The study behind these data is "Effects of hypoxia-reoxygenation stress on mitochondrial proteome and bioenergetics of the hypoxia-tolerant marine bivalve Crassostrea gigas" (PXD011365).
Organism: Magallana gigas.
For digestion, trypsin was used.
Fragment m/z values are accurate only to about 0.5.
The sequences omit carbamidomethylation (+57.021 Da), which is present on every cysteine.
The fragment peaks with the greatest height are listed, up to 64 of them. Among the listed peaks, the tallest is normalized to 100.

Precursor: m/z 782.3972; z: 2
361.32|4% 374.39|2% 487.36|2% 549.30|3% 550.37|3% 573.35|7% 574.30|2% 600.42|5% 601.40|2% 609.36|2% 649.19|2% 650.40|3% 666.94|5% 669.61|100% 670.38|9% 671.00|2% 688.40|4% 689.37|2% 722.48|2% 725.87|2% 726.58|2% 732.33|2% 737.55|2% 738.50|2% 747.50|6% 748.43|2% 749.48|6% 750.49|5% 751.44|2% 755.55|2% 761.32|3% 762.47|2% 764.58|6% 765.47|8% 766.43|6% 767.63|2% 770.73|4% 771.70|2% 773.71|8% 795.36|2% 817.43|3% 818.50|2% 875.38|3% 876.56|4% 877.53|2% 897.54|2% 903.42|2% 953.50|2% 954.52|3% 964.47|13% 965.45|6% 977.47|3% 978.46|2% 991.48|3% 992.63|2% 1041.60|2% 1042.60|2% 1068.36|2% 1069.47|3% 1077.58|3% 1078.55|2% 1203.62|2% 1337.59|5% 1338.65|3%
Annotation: 361.32: y2 +WR, 573.35: y4 +PD, 688.40: y5 +D, 817.43: y6 +E, 964.47: y7 +F, 1077.58: y8 +I, 1337.59: y10 +PY, 669.61: y10++, 600.42: b5, 747.50: b6 +F, 876.56: b7 +E, 991.48: b8 +D, 1203.62: b10 +PD, 773.71: parent-H2O++, 574.30: y4 M+1, 601.40: b5 M+1, 689.37: y5 M+1, 748.43: b6 M+1, 818.50: y6 M+1, 877.53: b7 M+1, 965.45: y7 M+1, 992.63: b8 M+1, 1078.55: y8 M+1, 1338.65: y10 M+1
ID: ILPYIFEDPDWR
Estimated probability: 99%
Not ruled out: none found
PTMs: none
Elemental formula: C76H106N16O20
Calculated mass: 1562.7769 Da
Error: +1.9 ppm
Intensity explained: 62%
Residues the ladder does not order: P3-Y4, P9-D10, W11-R12